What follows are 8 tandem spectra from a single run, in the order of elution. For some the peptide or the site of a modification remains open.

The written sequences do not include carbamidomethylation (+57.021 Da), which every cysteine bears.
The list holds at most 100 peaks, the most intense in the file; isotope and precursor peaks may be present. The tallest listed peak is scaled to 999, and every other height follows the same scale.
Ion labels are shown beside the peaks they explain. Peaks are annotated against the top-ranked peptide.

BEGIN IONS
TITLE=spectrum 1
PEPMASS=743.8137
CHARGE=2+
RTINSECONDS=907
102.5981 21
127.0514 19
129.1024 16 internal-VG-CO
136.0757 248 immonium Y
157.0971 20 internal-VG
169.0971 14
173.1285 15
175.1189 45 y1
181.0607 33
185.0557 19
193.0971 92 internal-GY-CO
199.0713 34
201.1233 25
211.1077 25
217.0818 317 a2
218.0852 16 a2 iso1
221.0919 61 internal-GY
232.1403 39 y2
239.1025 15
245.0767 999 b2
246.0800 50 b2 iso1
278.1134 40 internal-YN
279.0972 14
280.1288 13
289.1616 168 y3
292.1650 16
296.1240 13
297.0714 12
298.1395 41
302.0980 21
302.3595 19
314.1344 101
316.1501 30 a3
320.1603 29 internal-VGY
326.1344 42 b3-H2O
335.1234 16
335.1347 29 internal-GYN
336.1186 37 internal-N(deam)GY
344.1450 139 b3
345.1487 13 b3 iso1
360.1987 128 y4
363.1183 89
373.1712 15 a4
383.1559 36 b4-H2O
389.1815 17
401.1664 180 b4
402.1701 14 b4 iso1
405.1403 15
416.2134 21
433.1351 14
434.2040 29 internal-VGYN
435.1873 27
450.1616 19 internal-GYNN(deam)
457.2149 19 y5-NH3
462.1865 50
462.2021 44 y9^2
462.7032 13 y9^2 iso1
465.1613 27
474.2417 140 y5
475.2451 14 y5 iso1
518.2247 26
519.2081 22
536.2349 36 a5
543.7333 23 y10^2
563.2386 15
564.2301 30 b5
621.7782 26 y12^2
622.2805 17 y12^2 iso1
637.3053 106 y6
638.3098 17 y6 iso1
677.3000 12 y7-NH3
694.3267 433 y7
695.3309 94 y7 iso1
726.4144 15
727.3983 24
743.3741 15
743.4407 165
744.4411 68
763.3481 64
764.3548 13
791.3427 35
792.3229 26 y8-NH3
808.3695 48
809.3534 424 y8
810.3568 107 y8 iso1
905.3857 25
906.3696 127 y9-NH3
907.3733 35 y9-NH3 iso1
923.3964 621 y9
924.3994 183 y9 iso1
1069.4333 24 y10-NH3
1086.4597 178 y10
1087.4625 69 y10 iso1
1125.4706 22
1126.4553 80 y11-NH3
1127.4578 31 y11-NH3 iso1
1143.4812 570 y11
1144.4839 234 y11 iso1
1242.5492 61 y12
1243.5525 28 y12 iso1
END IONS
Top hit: DEVGYNN(deam)GYNAGGR
Conf.: very high
Mods: deamidation on N7 | Chemical formula: C61H87N19O25 | Share of listed intensity explained: 84% | Cleavages seen: 12 of 13 | Neutral mass: 1485.613 Da

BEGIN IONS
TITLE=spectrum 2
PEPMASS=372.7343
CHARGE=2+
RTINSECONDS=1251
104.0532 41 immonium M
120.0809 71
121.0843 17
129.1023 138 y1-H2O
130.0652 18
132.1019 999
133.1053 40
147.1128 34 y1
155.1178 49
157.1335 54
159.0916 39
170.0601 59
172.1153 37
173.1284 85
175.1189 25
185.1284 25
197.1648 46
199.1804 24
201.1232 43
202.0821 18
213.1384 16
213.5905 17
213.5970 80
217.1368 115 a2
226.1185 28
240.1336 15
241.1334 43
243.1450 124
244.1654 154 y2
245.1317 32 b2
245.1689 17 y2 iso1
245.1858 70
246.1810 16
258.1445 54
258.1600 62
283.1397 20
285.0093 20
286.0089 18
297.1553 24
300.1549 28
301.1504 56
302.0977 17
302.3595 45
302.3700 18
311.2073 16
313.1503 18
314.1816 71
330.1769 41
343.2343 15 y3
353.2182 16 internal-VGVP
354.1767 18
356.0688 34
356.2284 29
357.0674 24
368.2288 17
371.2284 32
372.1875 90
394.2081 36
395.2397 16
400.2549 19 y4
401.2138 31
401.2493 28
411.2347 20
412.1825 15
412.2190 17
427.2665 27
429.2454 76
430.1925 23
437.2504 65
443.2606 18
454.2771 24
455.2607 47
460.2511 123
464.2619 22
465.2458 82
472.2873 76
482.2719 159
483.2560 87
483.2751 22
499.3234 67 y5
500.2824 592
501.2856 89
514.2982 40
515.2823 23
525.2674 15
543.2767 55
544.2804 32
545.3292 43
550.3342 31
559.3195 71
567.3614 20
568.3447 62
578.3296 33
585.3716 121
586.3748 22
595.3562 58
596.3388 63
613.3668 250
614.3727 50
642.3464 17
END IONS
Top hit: MLVGVPK as its M+1 isotope
Conf.: low
Neutral mass: 743.454 Da (M+1 peak)

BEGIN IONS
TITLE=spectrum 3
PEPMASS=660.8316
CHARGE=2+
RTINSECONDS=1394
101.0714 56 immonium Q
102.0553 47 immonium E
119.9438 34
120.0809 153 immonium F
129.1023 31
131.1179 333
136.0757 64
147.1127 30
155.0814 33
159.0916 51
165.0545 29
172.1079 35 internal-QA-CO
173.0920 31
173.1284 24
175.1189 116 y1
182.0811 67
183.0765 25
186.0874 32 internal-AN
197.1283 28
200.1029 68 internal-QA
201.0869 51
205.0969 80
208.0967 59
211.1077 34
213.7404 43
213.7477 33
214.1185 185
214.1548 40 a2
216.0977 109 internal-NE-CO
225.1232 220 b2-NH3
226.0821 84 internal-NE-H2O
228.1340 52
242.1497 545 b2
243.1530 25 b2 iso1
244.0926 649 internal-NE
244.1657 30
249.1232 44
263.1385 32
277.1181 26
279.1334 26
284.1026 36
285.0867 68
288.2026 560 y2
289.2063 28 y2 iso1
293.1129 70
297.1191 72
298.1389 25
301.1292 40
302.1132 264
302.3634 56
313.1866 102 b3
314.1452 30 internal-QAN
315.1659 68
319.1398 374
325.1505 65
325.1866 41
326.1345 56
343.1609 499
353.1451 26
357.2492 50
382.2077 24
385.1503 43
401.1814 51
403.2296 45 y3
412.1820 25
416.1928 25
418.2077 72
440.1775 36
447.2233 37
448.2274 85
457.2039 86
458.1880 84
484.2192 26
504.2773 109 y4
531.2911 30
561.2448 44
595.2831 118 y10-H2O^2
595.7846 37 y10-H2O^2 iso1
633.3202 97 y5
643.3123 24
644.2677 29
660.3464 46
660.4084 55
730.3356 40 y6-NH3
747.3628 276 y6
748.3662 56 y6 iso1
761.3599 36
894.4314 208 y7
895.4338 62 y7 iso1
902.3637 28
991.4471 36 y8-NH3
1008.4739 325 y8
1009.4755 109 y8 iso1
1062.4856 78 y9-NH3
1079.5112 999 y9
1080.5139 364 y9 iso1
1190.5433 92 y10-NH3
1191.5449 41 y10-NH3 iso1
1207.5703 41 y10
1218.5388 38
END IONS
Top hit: IQANFNETDLR
Conf.: very high
Mods: none | Chemical formula: C56H89N17O20 | Share of listed intensity explained: 59% | Cleavages seen: 10 of 10 | Neutral mass: 1319.649 Da

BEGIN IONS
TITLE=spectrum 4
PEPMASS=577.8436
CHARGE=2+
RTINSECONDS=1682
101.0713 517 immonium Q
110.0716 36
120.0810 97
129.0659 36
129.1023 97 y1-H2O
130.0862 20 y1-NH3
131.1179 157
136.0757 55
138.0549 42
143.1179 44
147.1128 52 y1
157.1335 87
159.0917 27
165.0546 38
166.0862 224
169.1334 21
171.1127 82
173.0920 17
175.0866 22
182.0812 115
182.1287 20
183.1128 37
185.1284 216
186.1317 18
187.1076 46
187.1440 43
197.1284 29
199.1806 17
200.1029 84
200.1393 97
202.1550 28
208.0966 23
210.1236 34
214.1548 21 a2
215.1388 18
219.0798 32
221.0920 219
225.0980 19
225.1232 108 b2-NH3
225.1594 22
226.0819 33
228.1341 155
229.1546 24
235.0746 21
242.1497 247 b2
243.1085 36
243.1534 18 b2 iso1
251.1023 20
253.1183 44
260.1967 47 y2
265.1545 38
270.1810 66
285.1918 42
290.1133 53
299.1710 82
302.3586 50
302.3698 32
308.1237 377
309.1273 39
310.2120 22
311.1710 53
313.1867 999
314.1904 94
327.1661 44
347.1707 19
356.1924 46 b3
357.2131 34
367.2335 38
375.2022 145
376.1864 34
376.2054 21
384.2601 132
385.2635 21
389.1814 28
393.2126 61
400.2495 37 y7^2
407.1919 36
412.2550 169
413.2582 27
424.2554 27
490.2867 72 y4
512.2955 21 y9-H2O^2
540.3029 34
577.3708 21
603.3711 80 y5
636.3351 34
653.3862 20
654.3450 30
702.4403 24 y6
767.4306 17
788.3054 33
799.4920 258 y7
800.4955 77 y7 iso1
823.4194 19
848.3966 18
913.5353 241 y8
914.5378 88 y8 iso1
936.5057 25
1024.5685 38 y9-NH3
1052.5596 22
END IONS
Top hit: IQNPVLTEIK
Conf.: very high
Mods: none | Chemical formula: C52H91N13O16 | Share of listed intensity explained: 28% | Cleavages seen: 7 of 9 | Neutral mass: 1153.673 Da

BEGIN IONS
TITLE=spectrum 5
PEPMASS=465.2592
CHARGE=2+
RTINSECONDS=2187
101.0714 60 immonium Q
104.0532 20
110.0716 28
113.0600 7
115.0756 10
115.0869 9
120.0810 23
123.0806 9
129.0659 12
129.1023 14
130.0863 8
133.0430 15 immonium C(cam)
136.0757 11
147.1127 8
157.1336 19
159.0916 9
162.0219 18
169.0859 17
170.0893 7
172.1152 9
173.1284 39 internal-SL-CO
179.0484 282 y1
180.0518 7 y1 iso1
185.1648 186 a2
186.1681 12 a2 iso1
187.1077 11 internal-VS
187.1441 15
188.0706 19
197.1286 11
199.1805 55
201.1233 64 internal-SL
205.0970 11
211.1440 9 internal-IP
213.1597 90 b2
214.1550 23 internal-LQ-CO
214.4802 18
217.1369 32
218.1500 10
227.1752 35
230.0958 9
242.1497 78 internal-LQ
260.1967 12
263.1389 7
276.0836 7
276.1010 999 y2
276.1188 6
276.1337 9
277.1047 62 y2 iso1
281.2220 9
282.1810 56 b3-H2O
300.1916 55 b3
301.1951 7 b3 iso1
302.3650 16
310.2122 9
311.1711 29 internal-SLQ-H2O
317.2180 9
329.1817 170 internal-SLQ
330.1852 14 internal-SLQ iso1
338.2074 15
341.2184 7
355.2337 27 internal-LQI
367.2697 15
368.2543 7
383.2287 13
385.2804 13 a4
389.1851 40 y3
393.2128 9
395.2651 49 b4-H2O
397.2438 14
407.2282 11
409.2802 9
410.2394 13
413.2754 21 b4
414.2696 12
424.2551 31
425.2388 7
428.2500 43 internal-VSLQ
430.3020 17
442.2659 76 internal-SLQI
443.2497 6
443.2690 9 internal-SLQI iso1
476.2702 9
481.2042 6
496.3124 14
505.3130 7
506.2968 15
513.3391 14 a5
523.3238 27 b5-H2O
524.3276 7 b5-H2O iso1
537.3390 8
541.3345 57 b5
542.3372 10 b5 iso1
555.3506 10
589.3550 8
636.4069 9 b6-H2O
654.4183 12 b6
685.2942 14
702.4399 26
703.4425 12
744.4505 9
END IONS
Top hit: IVSLQIPC
Conf.: very high
Mods: only the fixed ones | Chemical formula: C41H72N10O12S | Share of listed intensity explained: 76% | Cleavages seen: 6 of 7 | Neutral mass: 928.504 Da

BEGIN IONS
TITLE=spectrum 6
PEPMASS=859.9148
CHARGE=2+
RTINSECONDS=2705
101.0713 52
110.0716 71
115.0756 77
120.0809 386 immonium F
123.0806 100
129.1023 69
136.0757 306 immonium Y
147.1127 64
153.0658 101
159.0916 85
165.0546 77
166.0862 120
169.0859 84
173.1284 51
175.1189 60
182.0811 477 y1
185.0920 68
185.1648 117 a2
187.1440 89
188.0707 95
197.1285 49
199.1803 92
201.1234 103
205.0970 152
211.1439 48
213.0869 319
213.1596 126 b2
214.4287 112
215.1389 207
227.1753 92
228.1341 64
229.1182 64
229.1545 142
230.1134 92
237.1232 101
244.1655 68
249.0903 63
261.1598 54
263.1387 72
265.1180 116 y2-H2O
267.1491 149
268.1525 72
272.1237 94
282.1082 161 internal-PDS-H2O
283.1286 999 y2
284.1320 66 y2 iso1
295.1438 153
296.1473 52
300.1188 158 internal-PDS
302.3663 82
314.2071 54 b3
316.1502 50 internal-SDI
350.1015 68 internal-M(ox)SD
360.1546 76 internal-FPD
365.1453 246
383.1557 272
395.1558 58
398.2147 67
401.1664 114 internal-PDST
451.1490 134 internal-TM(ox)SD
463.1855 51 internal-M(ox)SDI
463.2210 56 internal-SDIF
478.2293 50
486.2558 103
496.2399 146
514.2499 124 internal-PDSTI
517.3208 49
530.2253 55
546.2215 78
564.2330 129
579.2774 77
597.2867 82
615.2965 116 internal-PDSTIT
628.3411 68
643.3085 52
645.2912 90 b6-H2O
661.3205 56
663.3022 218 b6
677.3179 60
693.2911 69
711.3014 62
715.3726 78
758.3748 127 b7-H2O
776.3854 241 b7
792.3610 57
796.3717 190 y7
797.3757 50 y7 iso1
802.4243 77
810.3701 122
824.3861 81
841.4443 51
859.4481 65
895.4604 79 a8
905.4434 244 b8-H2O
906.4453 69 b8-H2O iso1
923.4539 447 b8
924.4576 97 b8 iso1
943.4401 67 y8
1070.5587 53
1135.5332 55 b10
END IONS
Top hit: VLTM(ox)SDIFPDSTITY
Conf.: very high
Mods: oxidation on M4 | Chemical formula: C77H119N15O27S | Share of listed intensity explained: 48% | Cleavages seen: 8 of 14 | Neutral mass: 1717.815 Da

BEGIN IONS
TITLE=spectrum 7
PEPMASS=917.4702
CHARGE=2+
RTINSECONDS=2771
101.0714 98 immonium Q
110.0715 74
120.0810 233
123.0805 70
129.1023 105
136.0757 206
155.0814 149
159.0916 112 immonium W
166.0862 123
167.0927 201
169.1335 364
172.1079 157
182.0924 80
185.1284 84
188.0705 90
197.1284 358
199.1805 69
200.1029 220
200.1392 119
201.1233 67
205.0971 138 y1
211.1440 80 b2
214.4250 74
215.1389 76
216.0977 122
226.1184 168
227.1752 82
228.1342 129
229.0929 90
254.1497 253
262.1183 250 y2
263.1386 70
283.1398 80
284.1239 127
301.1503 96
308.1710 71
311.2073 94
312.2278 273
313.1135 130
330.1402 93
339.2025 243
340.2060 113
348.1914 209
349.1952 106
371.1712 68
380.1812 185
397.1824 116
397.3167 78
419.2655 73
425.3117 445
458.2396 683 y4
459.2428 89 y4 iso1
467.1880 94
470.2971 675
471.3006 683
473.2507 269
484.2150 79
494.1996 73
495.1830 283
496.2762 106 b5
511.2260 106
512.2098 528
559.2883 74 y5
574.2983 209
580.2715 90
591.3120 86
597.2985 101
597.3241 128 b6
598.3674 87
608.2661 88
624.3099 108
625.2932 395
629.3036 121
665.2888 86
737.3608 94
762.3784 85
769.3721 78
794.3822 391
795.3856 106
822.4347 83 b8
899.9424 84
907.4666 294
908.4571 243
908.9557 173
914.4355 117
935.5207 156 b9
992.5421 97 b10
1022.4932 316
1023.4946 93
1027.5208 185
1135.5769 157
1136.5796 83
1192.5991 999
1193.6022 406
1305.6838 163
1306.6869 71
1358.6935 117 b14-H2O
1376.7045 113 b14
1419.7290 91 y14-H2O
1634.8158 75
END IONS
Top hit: LPEGVTPQLGPDATPVGW
Conf.: high
Mods: none | Chemical formula: C84H128N20O26 | Share of listed intensity explained: 14% | Cleavages seen: 10 of 17 | Neutral mass: 1832.926 Da

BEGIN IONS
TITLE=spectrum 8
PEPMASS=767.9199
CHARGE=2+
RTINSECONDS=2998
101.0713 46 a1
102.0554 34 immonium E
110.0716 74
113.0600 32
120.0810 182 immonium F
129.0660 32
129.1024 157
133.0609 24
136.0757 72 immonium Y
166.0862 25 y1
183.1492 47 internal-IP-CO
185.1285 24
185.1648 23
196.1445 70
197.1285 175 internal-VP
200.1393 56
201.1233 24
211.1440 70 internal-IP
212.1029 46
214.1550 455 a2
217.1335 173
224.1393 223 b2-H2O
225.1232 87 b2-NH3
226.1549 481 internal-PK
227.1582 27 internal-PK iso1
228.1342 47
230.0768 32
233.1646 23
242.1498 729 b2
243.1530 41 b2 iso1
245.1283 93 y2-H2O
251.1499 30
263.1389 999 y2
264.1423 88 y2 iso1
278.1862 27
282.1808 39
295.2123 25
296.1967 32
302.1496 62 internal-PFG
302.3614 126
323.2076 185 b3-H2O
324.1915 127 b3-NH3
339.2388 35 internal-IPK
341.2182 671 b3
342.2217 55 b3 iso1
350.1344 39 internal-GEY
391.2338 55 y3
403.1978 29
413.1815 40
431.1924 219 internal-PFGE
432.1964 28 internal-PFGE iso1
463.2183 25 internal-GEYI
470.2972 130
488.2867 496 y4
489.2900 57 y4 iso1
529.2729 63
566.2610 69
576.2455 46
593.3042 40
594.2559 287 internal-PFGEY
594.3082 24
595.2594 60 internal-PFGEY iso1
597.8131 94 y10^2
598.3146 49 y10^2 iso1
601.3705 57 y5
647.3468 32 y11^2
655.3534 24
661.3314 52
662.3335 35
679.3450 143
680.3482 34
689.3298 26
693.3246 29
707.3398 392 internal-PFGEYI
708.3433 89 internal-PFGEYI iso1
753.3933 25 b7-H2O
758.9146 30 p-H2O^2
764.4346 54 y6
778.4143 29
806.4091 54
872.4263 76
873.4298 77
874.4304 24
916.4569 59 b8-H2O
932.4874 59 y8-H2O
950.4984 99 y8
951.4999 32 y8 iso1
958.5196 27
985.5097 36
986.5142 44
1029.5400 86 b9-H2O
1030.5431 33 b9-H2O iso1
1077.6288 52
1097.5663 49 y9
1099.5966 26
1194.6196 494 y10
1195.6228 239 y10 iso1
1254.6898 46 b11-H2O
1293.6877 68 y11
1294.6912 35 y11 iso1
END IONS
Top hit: QLVPFGEYIPKPF
Conf.: very high
Mods: none | Chemical formula: C77H111N15O18 | Share of listed intensity explained: 78% | Cleavages seen: 10 of 12 | Neutral mass: 1533.825 Da

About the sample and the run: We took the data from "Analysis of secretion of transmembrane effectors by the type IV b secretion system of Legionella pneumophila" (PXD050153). organism=Legionella pneumophila. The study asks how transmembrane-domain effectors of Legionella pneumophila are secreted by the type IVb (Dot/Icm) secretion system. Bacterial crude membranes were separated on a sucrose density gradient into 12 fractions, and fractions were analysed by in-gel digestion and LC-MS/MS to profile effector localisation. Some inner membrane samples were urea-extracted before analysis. Sucrose gradient membrane fractionation into 12 fractions, optional 8 M urea extraction, SDS-PAGE, in-gel trypsin/chymotrypsin digestion; Easy-nLC 1200 reversed phase 57 or 87 min gradient, Q Exactive HF data-dependent HCD. Proteins were digested with trypsin. Fragmentation = HCD.